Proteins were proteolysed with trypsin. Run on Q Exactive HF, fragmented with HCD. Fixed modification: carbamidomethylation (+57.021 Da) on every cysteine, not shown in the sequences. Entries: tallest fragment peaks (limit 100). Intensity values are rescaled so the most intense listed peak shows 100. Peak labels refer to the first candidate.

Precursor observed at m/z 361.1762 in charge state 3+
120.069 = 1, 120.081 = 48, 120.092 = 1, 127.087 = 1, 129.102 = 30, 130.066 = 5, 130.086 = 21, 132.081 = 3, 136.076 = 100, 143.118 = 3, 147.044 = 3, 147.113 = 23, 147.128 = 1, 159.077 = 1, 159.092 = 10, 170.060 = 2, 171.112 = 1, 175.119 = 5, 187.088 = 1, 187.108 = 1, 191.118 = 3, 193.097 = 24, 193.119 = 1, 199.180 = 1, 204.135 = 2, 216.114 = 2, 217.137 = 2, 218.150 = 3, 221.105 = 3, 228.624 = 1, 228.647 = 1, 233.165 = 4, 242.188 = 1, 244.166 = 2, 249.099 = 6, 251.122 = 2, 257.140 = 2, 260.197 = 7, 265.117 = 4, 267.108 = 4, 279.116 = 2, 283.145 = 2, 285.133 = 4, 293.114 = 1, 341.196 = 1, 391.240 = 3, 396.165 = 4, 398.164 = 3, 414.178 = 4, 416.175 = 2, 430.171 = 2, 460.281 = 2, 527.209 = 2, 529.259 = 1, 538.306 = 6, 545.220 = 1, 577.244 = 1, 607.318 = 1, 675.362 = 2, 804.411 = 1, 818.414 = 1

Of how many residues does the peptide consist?
9 residues long.

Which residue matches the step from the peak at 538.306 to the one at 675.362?
The residue mass of histidine (H) is 137.059, which matches the gap of 137.056.

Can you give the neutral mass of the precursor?
With 1.00728 as the proton mass, (m/z − 1.00728) × 3 = 1080.507 Da.

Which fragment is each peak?
147.11: y(1), 260.20: y(2), 391.24: y(3), 538.31: y(4), 675.36: y(5), 804.41: y(6), 129.10: y(1)-H2O, 130.09: y(1)-NH3, 242.19: y(2)-H2O, 249.10: internal EH-H2O, 251.12: internal FM-CO, 257.14: internal HF-CO, 265.12: internal YE-CO, 267.11: internal EH, 279.12: internal FM, 285.13: internal HF, 293.11: internal YE, 396.17: internal EHF-H2O, 414.18: internal EHF, 416.18: internal HFM, 430.17: internal YEH, 529.26: internal HFML, 545.22: internal EHFM, 577.24: internal YEHF, 120.08: imm F, 136.08: imm Y

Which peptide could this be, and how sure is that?
GGYEHFMLK, firm

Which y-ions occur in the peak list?
y1, y2, y3, y4, y5 and y6.

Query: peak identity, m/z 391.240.
m/z 391.240 is y(3): the last 3 residues (MLK), charge 1+.